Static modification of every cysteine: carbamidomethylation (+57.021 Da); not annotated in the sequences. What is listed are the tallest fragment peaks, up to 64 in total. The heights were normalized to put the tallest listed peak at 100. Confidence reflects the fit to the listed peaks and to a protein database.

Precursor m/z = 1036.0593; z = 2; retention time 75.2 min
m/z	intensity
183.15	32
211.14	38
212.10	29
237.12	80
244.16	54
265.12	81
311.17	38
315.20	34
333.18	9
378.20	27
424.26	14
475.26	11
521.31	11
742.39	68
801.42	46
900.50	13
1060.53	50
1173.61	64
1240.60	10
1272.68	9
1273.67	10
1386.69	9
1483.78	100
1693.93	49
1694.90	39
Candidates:
#1 TYLPLPNVLCVGGSWVAPK (prob. 0.99)
Mods: only the fixed ones
Calculated mass: 2070.0972 Da
Mass error: +3.3 ppm
Backbone bonds with an ion: 11 of 18
From protein: 2-dehydro-3-deoxy-phosphogluconate aldolase (BruAb2_0084, Q579Z9)
Order taken from the database: T1-Y2, P6-N7, G12-V16, P18-K19
Annotated peaks: 183.15 (internal LP-CO) | 211.14 (internal LP) | 212.10 (internal PN) | 237.12 (a2) | 244.16 (y2) | 265.12 (b2) | 311.17 (internal PNV) | 315.20 (y3) | 378.20 (b3) | 424.26 (internal LPNV) | 475.26 (b4) | 521.31 (internal PLPNV) | 742.39 (y14++) | 801.42 (y8) | 900.50 (y9) | 1060.53 (y10) | 1173.61 (y11) | 1272.68 (y12) | 1483.78 (y14) | 1693.93 (y16)

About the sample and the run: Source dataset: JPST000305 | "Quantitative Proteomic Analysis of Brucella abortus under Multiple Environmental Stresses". In terms of species, the sample is from Brucella abortus. Conditions of this sample: strain: 104-M; material: cells. The sample was digested using trypsin. Note that the instrument was Q Exactive.